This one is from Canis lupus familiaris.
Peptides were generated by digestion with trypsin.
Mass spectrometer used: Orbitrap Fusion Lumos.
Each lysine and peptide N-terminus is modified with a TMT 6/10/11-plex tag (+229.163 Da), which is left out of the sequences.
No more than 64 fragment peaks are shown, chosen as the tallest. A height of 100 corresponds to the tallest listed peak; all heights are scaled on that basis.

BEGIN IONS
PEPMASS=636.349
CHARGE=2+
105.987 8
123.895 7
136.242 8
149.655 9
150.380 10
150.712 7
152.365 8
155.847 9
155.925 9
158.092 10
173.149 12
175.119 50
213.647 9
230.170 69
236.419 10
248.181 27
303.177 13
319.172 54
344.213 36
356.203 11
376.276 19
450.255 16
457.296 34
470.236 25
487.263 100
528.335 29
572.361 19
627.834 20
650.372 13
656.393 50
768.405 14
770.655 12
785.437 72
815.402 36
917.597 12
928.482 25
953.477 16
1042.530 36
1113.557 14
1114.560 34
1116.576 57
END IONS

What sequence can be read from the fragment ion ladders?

The precursor is at m/z 636.349, its charge is 2+, and its neutral mass is 1270.683 Da.

In the y series, reading runs from the C-terminus and begins at water plus a proton (19.018):
y1 175.119: +156.101 = R
y2 303.177: +128.058 = Q
y4 487.263: +184.086 = a gap that may be P + S (this step gives no order)
y? 815.402: +328.139 = an unassigned stretch
y? 928.482: +113.080 = L/I
How far from the last y ion to MH+? 343.21 = N with the terminal +229.16

b ions in order from the N-terminus, measured from a proton (1.007):
b1 344.213: +343.206 = N with the terminal +229.16
b2 457.296: +113.083 = L/I
b3 528.335: +71.039 = A
b4 656.393: +128.058 = Q
b5 785.437: +129.044 = E

From these steps alone: NLAQE{184.086}QR. L is written for L/I.

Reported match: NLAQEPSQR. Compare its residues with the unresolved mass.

184.086: PS, 184.085 by calculation
Its calculated mass is 1270.683 Da, and the precursor gives 1270.683.

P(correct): 99%
Fragment assignments: 158.092 = y1-NH3, 175.119 = y1, 230.170 = cleaved tag, 303.177 = y2, 344.213 = b1, 457.296 = b2, 470.236 = y4-NH3, 487.263 = y4, 528.335 = b3, 627.834 = p-NH3++, 656.393 = b4, 768.405 = b5-NH3, 785.437 = b5, 815.402 = y7, 928.482 = y8